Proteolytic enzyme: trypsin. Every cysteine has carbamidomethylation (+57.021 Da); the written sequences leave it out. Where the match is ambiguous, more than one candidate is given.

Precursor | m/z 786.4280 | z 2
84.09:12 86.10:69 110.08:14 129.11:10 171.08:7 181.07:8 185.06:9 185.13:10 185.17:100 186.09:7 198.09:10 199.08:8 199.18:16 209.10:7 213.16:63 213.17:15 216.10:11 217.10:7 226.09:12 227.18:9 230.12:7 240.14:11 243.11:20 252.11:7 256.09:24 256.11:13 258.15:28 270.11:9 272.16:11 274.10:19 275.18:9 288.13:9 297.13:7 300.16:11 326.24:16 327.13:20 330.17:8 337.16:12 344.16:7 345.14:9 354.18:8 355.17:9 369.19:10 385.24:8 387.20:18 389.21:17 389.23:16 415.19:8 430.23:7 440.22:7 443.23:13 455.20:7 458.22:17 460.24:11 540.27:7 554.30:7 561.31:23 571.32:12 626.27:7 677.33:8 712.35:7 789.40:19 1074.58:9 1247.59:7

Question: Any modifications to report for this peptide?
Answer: No, there is none to report.

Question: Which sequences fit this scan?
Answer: VILADGTLLDTANQK
Conf.: 0.99
Other contenders: none close

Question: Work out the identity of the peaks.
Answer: 275.18 (y2) | 389.21 (y3) | 460.24 (y4) | 561.31 (y5) | 789.40 (y7) | 213.16 (b2) | 326.24 (b3) | 258.15 (y2-17) | 443.23 (y4-17) | 185.17 (a2) | 256.09 (DGT-18 internal) | 272.16 (GTL internal) | 274.10 (DGT internal) | 330.17 (LDT internal) | 345.14 (ADGT internal) | 385.24 (GTLL internal) | 415.19 (TANQ internal)

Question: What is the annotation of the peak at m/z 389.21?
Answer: The peak at m/z 389.21 belongs to y3, i.e. the last 3 residues (NQK), charge 1+.

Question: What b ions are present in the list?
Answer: b2 and b3.